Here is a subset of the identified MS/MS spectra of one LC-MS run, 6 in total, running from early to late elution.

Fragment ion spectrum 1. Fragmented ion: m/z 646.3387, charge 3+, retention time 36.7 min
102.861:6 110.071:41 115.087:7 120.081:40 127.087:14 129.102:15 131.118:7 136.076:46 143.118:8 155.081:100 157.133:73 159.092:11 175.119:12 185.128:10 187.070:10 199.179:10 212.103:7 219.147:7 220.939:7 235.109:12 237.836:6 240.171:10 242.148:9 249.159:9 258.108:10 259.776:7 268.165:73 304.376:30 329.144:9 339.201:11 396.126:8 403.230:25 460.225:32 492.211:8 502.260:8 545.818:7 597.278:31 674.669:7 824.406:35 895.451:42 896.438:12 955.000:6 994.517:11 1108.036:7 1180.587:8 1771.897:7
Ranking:
1. AIPGLYAAGEVAGGIHGNNR	0.90
Mass error: +1.4 ppm; Backbone bonds with an ion: 9 of 19; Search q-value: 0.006; Observed mass: 1935.994 Da; Residues the ladder does not order: A1-I2, P3-G4, L5-A8, G9-E10, G13-I15, G17-N19
Assignments: y1 175.119, y4 460.225, y5 597.278, y8 824.406, y9 895.451, y10 994.517, y12 1180.587, b2 185.128, b4 339.201, a2 157.133, internal-PG-CO 127.087, internal-PG 155.081, internal-GE 187.070, internal-YA 235.109, internal-AGE 258.108, internal-IPG 268.165, internal-AAGE 329.144, immonium H 110.071, immonium Y 136.076

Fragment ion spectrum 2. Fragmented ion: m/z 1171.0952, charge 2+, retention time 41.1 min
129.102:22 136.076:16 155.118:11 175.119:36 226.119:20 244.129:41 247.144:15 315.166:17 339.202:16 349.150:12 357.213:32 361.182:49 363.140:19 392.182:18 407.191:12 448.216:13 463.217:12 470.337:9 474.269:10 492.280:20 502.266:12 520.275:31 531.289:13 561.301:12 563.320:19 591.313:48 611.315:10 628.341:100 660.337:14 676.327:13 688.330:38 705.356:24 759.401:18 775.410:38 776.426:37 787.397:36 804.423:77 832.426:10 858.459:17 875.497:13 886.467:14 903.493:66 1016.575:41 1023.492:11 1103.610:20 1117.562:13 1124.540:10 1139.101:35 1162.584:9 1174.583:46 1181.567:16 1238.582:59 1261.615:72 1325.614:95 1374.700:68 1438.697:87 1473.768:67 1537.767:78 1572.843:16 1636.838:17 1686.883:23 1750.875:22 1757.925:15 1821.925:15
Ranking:
1. KDLYANVVLSGGTTM(ox)FPGIGER	0.99
Mass error: -1.1 ppm; Backbone bonds with an ion: 18 of 21; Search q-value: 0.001; Observed mass: 2340.176 Da; Residues the ladder does not order: K1-D2, T14-M15, G20-E21
Assignments: y1 175.119, y3 361.182, y4 474.269, y5 531.289, y6 628.341, y7 775.410, y9 1023.492, y10 1124.540, y11 1181.567, y12 1238.582, y13 1325.614, y14 1438.697, y15 1537.767, y16 1636.838, y17 1750.875, y18 1821.925, b2 244.129, b3 357.213, b4 520.275, b5 591.313, b6 705.356, b7 804.423, b8 903.493, b9 1016.575, b10 1103.610, y6-NH3 611.315, y11-CH4SO 1117.562, y12-CH4SO 1174.583, y13-CH4SO 1261.615, y14-CH4SO 1374.700, y15-CH4SO 1473.768, y16-CH4SO 1572.843, y17-CH4SO 1686.883, y18-CH4SO 1757.925, b2-H2O 226.119, b3-H2O 339.202, b4-H2O 502.266, b6-NH3 688.330, b7-NH3 787.397, b8-NH3 886.467, a4 492.280, a5 563.320, a7 776.426, a8 875.497, precursor-CH4SO^2 1139.101, precursor-NH3^2 1162.584, internal-LSGG 315.166, internal-YAN 349.150, internal-DLY 392.182, internal-YANV 448.216, internal-DLYA 463.217, immonium Y 136.076

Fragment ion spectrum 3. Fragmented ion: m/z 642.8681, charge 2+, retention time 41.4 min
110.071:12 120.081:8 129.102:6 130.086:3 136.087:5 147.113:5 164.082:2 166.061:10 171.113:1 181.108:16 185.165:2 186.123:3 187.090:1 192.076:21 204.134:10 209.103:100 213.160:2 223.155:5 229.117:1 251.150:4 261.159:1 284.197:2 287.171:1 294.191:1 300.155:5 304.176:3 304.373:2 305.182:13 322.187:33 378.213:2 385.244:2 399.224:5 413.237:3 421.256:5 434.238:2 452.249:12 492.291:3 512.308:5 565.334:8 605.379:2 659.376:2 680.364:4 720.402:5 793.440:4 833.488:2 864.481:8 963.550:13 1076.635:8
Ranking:
1. AHIVALDIFTGK	0.99
Mass error: -1.7 ppm; Backbone bonds with an ion: 10 of 11; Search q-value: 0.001; Observed mass: 1283.722 Da; Residues the ladder does not order: A1-H2
Assignments: y1 147.113, y2 204.134, y3 305.182, y4 452.249, y5 565.334, y6 680.364, y7 793.440, y8 864.481, y9 963.550, y10 1076.635, b2 209.103, b3 322.187, b4 421.256, b5 492.291, b6 605.379, b7 720.402, b8 833.488, y1-H2O 129.102, y1-NH3 130.086, y2-H2O 186.123, y3-H2O 287.171, y4-H2O 434.238, b3-H2O 304.176, a2 181.108, a3 294.191, internal-VA 171.113, internal-IV-CO 185.165, internal-IV 213.160, internal-HI-CO 223.155, internal-LD 229.117, internal-HI 251.150, internal-IF 261.159, internal-IVA 284.197, internal-ALD 300.155, internal-VALD 399.224, internal-ALDI 413.237, immonium H 110.071, immonium F 120.081

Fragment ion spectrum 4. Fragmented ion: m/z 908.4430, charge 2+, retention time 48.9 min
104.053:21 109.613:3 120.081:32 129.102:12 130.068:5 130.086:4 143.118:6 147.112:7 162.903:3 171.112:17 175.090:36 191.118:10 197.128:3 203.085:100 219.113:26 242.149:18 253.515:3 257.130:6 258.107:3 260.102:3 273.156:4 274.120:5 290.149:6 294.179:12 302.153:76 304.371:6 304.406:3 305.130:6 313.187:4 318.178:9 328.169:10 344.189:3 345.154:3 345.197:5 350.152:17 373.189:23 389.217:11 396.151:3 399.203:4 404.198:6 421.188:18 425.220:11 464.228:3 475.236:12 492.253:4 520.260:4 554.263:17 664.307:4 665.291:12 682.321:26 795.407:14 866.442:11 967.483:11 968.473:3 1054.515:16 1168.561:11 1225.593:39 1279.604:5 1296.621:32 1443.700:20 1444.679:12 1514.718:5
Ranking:
1. MAVAFAGNSTAIQEMFK	0.99
Mass error: +1.1 ppm; Backbone bonds with an ion: 15 of 16; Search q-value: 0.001; Observed mass: 1814.871 Da; Residues the ladder does not order: M1-A2
Assignments: y1 147.112, y2 294.179, y3 425.220, y4 554.263, y5 682.321, y6 795.407, y7 866.442, y8 967.483, y9 1054.515, y10 1168.561, y11 1225.593, y12 1296.621, y13 1443.700, y14 1514.718, b2 203.085, b3 302.153, b4 373.189, b5 520.260, y1-H2O 129.102, y1-NH3 130.086, y5-H2O 664.307, y5-NH3 665.291, y8-H2O^2 475.236, y12-NH3 1279.604, a2 175.090, a4 345.197, internal-AV-CO 143.118, internal-AV 171.112, internal-AF-CO 191.118, internal-AF 219.113, internal-IQ 242.149, internal-QE 258.107, internal-AFA 290.149, internal-AIQ 313.187, internal-VAF 318.178, internal-AVAF 389.217, immonium M 104.053, immonium F 120.081

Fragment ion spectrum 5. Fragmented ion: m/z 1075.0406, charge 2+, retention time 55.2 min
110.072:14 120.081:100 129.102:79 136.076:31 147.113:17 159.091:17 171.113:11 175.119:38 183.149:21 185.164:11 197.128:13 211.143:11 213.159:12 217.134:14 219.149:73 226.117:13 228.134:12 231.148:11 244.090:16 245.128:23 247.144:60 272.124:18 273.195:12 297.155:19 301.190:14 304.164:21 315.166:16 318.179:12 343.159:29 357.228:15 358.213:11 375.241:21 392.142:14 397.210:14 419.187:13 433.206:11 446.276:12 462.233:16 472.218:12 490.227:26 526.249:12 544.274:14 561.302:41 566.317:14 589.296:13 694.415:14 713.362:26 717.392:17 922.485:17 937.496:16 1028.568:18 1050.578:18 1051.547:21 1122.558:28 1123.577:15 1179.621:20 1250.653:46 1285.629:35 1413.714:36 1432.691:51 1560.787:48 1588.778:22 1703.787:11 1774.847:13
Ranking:
1. KFVADGVFYAELNEFLMR	0.99
Mass error: -2.2 ppm; Backbone bonds with an ion: 9 of 17; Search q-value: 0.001; Observed mass: 2148.067 Da; Residues the ladder does not order: K1-V3, G6-V7, A10-E11, L12-E14, F15-M17
Assignments: y1 175.119, y4 566.317, y7 922.485, y9 1122.558, y10 1285.629, y11 1432.691, y13 1588.778, y14 1703.787, y15 1774.847, b3 375.241, b4 446.276, b5 561.302, b7 717.392, b3-H2O 357.228, b3-NH3 358.213, b5-NH3 544.274, internal-DGV 272.124, internal-GVF 304.164, internal-FVA 318.179, internal-VADG 343.159, internal-FVAD 433.206, immonium F 120.081, immonium Y 136.076

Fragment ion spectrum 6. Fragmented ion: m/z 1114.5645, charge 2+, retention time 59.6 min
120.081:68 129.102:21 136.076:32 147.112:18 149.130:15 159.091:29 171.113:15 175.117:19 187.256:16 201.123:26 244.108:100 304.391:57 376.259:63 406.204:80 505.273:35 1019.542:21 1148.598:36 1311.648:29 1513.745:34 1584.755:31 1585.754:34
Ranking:
1. GWVTSIATTYEQSSLVVSGSR	0.90
Mass error: +1.1 ppm; Backbone bonds with an ion: 8 of 20; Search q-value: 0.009; Observed mass: 2227.114 Da; Residues the ladder does not order: G1-W2, V3-A7, Q12-V16, S18-S20
Assignments: y1 175.117, y4 406.204, y5 505.273, y10 1019.542, y11 1148.598, y12 1311.648, y14 1513.745, b2 244.108, internal-VT 201.123, immonium Y 136.076, immonium W 159.091

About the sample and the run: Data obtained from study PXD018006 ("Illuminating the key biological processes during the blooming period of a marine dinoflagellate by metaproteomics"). Species of origin: Prorocentrum donghaiense. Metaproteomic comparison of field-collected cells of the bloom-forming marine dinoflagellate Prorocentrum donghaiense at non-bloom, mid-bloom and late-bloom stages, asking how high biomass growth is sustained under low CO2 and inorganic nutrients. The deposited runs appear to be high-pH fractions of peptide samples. The sample: material: cells (field phytoplankton); setting: coastal sea, dinoflagellate bloom area; extract: tryptic peptides, high-pH reversed-phase fraction. Proteolytic enzyme: trypsin. The spectra come from Q Exactive HF, and fragmentation was by HCD.